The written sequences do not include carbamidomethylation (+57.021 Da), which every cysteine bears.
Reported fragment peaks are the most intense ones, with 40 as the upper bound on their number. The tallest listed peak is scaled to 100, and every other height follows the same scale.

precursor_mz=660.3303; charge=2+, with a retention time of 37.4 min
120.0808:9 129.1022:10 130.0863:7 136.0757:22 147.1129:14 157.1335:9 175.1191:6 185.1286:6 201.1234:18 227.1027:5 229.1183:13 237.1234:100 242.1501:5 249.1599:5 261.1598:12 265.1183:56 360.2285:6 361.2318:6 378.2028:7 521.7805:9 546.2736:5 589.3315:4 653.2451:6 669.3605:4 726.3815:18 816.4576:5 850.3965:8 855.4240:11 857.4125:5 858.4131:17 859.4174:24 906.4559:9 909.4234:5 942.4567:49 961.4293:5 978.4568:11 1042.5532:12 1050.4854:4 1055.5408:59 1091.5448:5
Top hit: DLLQQM[Oxidation]EEGLK - probable, 90%
PTMs: oxidation on M6
Mass error: +1.7 ppm
Cleavages seen: 4 of 10
From protein: LanC-like protein 2 (LANCL2, Q9NS86)
Location: 83-93
Species: Homo sapiens
Residues the ladder does not order: D1-L2, Q5-L10
Annotation:
y1-H2O	129.1022
y1-NH3	130.0863
y1	147.1129
a2	201.1234
b2	229.1183
y9^2	546.2736
y7	850.3965
y8-NH3	961.4293
y8	978.4568
y9	1091.5448
Probable second peptide in the scan: TYLSEGPYYVK, charge 2, m/z 660.33; its peaks: b2 265.1183, b3 378.2028, y5 669.3605, y6 726.3815, y7 855.4240, y8 942.4567, y9 1055.5408

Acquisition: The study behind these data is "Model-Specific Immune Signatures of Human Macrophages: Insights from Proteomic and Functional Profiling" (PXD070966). The sample was obtained from Homo sapiens. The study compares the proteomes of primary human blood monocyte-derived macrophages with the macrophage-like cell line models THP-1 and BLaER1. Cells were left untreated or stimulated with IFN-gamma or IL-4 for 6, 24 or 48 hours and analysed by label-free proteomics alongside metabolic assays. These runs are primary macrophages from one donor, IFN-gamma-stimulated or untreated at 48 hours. Conditions of this sample: material: PBMC-derived macrophages; treatment: untreated; time: 48 h; medium: RPMI-1640 with 5% human serum and M-CSF. Proteins were proteolysed with trypsin. The mass spectrometer used was Orbitrap Exploris 480, with HCD as the fragmentation method.